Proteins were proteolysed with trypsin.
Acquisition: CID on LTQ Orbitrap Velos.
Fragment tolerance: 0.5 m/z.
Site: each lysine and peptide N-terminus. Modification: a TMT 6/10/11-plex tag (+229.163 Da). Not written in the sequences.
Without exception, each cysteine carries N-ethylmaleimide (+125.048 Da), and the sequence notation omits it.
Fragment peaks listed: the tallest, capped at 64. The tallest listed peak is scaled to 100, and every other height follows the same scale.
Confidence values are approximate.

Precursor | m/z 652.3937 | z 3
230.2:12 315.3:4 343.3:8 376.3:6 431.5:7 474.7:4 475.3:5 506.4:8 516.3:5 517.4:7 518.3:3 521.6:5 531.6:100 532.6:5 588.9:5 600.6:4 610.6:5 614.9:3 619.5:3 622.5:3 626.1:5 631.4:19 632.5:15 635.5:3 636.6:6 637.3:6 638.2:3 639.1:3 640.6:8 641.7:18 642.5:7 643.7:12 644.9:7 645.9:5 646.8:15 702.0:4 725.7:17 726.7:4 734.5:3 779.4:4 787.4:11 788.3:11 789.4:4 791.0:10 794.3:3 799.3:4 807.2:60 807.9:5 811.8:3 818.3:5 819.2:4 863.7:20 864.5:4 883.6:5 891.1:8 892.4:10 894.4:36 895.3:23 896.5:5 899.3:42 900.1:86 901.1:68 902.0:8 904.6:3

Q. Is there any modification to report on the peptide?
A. Nope.

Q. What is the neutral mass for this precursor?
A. 1954.159 Da, i.e. (m/z − 1.00728) × 3.

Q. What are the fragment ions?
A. 376.3 y1, 531.6 y5^2, 588.9 y6^2, 725.7 y8^2, 807.2 y9^2, 343.3 b1, 506.4 b2, 779.4 b4, 894.4 b5, 315.3 a1, 646.8 parent-18^3, 895.3 b5 iso1

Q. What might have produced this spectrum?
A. IYWSDLSQKK
Conf.: firm, 99%

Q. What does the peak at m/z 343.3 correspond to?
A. At m/z 343.3 the ion is b1, which denotes the first residue (I), charge 1+.

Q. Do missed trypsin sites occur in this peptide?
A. 1, on the C-terminal side of K9.

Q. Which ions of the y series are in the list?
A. y1, y5, y6, y8 and y9.